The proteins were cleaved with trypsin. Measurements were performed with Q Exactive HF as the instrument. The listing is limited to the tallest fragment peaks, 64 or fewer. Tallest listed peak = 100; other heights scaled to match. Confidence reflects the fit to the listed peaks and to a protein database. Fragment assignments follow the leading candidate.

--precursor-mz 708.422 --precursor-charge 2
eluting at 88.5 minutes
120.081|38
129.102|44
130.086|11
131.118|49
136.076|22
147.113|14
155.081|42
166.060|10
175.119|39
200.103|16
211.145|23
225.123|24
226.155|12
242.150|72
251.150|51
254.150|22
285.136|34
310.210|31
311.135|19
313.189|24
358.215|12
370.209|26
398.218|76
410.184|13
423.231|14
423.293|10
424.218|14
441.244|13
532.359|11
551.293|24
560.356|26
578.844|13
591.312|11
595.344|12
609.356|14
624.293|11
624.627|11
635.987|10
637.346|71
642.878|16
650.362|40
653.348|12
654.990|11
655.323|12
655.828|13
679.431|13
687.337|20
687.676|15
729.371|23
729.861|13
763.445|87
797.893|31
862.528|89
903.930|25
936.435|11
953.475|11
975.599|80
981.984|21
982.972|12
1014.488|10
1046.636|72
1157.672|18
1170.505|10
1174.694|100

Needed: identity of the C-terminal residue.
It is arginine (R).

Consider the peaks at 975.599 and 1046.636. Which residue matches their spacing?
With a residue mass of 71.037, alanine (A) matches the gap of 71.037.

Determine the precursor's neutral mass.
It comes to 1414.829 Da, via (m/z − 1.00728) × 2.

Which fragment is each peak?
120.081 = imm F | 175.119 = y1 | 200.103 = internal QA | 225.123 = b2-NH3 | 242.150 = b2 | 313.189 = internal QAL | 370.209 = b3 | 423.231 = y3 | 424.218 = b4-NH3 | 441.244 = b4 | 551.293 = y4 | 578.844 = y10-H2O 2+ | 642.878 = y11-H2O 2+ | 650.362 = y5 | 763.445 = y6 | 975.599 = y8 | 1046.636 = y9 | 1157.672 = y10-NH3 | 1174.694 = y10

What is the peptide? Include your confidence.
- LQQALVLVQFTR, probability 99%

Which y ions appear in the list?
y1, y3, y4, y5, y6, y8, y9 and y10.

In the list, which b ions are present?
b2, b3 and b4.

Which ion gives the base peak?
m/z 1174.694 is due to y10, that is, the last 10 residues (QALVLVQFTR), charge 1+.

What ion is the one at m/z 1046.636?
The peak at m/z 1046.636 comes from y9, that is, the last 9 residues (ALVLVQFTR), charge 1+.